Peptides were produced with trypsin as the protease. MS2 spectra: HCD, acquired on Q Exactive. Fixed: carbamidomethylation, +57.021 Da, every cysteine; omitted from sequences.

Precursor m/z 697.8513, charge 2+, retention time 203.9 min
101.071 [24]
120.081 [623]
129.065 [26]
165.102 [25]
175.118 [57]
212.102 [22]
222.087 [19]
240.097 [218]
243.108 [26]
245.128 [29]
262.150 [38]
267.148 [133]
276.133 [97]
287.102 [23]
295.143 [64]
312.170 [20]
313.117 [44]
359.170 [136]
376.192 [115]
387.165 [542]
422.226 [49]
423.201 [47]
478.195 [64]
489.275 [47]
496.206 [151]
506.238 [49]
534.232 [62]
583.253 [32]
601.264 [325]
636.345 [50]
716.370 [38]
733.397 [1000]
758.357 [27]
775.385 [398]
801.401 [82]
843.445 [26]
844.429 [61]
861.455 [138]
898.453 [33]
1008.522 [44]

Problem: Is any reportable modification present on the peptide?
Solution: Yes. Reportable: cyclisation to pyroglutamate on the N-terminus.

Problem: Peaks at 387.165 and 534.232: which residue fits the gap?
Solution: The step is 147.067; phenylalanine (F) has residue mass 147.068 and matches it.

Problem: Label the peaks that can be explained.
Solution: 175.118 y1 +R | 262.150 y2 +S | 376.192 y3 +N | 489.275 y4 +I | 636.345 y5 +F | 733.397 y6 +P | 861.455 y7 +Q | 1008.522 y8 +F | 240.097 b2 +(-17.03)-QQ | 387.165 b3 +F | 534.232 b4 +F | 716.370 y6-NH3 | 843.445 y7-H2O | 844.429 y7-NH3 | 422.226 y7-H2O++ | 222.087 b2-H2O | 212.102 a2 | 359.170 a3 | 506.238 a4 | 245.128 int(PF) | 267.148 int(FF-CO) | 276.133 int(QF) | 295.143 int(FF) | 423.201 int(QFF) | 101.071 immonium Q | 120.081 immonium F

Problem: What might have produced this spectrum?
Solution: (-17.03)-QQFFQPFINSR (prob. 90%)

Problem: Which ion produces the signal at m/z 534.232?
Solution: m/z 534.232 = b4; the first 4 residues (QQFF), charge 1+.

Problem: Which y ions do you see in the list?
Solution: y1, y2, y3, y4, y5, y6, y7 and y8.